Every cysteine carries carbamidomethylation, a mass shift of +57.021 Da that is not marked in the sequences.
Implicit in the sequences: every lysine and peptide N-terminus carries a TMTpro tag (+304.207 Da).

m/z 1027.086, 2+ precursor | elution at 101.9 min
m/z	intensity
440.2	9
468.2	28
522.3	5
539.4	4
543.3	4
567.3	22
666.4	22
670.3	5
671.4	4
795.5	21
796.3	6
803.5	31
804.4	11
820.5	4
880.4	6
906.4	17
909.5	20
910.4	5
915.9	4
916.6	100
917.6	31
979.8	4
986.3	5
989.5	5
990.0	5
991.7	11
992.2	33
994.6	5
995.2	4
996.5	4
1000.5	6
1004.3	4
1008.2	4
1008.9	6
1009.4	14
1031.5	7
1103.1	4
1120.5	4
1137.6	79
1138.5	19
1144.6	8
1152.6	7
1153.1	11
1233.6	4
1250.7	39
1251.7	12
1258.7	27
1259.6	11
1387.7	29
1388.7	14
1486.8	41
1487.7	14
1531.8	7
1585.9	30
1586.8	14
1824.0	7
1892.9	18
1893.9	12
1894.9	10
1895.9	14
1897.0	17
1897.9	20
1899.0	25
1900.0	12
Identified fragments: a1 (440.2); b1 (468.2); y4 (522.3); a2 (539.4); b2 (567.3); b3 (666.4); b4 (795.5); b4 isotope (796.3); y7 (803.5); y7 isotope (804.4); b5 (909.5); b5 isotope (910.4); y8 (916.6); y8 isotope (917.6); a6 (994.6); y9 (1031.5); b7-NH3 (1120.5); b7 (1137.6); b7 isotope (1138.5); y10 (1144.6); b8-NH3 (1233.6); b8 (1250.7); b8 isotope (1251.7); y11 (1258.7); y11 isotope (1259.6); y12 (1387.7); y12 isotope (1388.7); y13 (1486.8); y13 isotope (1487.7); b11 (1531.8); y14 (1585.9); y14 isotope (1586.8)
Plausible peptides:
1) YVVENIDLPALLAYR (almost certain, 99%)
Mods: only the fixed ones; Elemental formula: C90[13C]7H154N20[15N]2O26; Bond coverage: 9 of 14; Source protein: ATP-grasp domain-containing protein (KY5_4723, A0A291QDG3); Location: 357-371

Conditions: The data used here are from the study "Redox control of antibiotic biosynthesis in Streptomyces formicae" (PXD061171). The sample was obtained from Streptomyces formicae. Sample details: material: whole-cell biomass; medium: SFM agar; time: 5 days growth. Protease: trypsin. Spectra were recorded on Orbitrap Eclipse using CID fragmentation. Fragment tolerance: 0.5 m/z.